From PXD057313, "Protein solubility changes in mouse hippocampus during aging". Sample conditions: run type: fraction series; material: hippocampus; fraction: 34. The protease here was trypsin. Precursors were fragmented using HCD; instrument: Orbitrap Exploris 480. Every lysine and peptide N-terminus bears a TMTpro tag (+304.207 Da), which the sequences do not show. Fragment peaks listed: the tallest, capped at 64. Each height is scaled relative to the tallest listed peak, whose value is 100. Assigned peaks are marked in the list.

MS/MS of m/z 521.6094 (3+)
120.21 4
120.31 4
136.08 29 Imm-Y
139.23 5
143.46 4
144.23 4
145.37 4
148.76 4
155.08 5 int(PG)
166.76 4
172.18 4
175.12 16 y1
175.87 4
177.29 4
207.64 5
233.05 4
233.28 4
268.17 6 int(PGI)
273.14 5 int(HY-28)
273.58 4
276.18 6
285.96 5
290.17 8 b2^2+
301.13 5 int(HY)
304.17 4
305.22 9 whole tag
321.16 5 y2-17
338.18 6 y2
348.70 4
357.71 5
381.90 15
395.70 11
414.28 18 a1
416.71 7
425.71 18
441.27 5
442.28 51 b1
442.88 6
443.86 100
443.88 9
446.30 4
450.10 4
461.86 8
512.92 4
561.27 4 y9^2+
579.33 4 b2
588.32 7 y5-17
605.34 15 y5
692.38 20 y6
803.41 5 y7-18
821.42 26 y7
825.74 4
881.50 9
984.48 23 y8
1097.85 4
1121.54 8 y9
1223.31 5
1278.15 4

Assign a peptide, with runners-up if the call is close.
#1 HHYESPGIYR: firm

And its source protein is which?
VPS10 domain-containing receptor SorCS2 (Sorcs2, Q9EPR5), residues 840 to 849.